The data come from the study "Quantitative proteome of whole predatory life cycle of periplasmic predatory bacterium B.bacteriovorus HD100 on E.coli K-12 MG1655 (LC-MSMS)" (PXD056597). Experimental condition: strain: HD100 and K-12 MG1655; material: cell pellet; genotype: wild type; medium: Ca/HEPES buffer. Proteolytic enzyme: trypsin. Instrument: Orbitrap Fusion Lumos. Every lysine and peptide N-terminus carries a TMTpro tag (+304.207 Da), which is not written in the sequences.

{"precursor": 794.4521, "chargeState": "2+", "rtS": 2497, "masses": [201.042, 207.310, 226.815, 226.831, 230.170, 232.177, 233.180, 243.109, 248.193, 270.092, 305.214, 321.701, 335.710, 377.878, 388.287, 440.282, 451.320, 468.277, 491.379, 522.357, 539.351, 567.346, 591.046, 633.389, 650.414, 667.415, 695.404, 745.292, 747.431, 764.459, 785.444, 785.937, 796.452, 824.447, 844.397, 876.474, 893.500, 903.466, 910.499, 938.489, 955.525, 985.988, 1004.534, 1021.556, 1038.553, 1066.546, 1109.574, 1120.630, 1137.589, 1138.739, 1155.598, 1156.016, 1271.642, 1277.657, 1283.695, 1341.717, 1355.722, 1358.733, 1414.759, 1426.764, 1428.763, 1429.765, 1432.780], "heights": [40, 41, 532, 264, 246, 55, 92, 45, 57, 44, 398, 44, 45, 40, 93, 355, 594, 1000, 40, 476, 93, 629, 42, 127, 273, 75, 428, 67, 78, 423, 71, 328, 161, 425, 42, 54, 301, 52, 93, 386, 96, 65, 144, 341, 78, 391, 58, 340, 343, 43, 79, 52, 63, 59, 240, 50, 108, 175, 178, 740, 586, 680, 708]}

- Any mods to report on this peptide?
  No modification to report.

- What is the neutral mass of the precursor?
  From (m/z − 1.00728) × 2 we get 1586.890 Da.

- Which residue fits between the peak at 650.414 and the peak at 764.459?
  Gap of 114.045 observed, consistent with residue mass 114.043 for asparagine (N).

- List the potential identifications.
  YVQENQAK - 99%

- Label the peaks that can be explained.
  468.277 → b1
567.346 → b2
451.320 → y1
522.357 → y2
695.404 → b3
824.447 → b4
764.459 → y4
305.214 → intact tag
1066.546 → b6
938.489 → b5
440.282 → a1
1137.589 → b7
1021.556 → y6
1120.630 → y7
785.937 → prec-17^2
893.500 → y5
650.414 → y3
796.452 → a4
1004.534 → y6-17
633.389 → y3-17
539.351 → a2
910.499 → a5
747.431 → y4-17
1038.553 → a6
667.415 → a3
785.444 → prec-18^2
876.474 → y5-17
243.109 → internal-NQ

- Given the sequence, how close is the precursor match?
  m/z (calc) = 794.4530; error = -1.1 ppm.

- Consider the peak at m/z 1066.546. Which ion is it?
  The signal at m/z 1066.546 corresponds to b6, namely the first 6 residues (YVQENQ), charge 1+.

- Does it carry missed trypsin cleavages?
  None.